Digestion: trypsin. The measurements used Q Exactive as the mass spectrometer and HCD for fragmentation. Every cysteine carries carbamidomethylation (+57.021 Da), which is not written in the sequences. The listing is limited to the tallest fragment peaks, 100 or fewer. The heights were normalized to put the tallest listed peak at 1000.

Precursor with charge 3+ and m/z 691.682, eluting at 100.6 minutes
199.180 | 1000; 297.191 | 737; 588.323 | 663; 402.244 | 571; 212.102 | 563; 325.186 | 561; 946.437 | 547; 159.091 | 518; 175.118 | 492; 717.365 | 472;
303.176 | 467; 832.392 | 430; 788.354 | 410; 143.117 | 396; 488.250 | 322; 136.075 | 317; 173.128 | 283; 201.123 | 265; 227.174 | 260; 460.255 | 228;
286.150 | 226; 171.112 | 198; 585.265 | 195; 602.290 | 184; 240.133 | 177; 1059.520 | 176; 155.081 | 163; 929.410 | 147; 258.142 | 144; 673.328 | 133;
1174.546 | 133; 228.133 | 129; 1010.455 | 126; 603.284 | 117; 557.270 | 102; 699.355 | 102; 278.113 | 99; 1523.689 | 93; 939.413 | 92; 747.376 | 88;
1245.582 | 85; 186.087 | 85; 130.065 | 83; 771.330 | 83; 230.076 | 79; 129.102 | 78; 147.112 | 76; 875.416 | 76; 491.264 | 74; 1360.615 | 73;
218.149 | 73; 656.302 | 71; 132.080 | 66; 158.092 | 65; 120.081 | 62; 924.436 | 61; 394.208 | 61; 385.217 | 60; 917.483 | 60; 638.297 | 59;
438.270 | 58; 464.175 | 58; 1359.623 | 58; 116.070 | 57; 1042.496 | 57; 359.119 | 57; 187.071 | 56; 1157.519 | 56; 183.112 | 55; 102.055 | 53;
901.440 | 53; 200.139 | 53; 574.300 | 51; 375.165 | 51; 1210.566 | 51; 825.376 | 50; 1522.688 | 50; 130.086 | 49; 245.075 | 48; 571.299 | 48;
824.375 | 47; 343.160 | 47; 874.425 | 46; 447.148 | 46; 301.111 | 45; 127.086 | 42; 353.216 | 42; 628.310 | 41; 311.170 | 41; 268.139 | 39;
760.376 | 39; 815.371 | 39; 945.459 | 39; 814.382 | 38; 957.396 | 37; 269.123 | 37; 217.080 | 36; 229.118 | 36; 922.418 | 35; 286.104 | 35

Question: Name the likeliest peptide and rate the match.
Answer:
1) IIPGGIYNADLNDEWVQR (99%)

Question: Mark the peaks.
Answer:
199.180	a2
588.323	y4
402.244	y3
212.102	internal-PGG
325.186	internal-IPGG
946.437	y7
159.091	immonium W
175.118	y1
717.365	y5
303.176	y2
832.392	y6
143.117	internal-GI-28
488.250	internal-PGGIY
136.075	immonium Y
201.123	internal-DL-28
227.174	b2
286.150	y2-17
171.112	internal-GI
602.290	internal-PGGIYN
1059.520	y8
155.081	internal-PG
929.410	y7-17
1174.546	y9
228.133	internal-LN
699.355	y5-18
278.113	internal-YN
1245.582	y10
186.087	internal-NA
230.076	internal-ND
875.416	y15^2+
1360.615	y11 M+1
158.092	y1-17
385.217	y3-17
438.270	b5
464.175	internal-YNAD
1359.623	y11
1042.496	y8-17
359.119	internal-NDE
187.071	internal-AD
1157.519	y9-17
102.055	immonium E
200.139	internal-LN-28
1522.688	y12
245.075	internal-DE
571.299	y4-17
343.160	internal-DLN
301.111	internal-NAD
127.086	internal-PG-28
815.371	y6-17
814.382	y6-18
217.080	internal-DE-28
229.118	internal-DL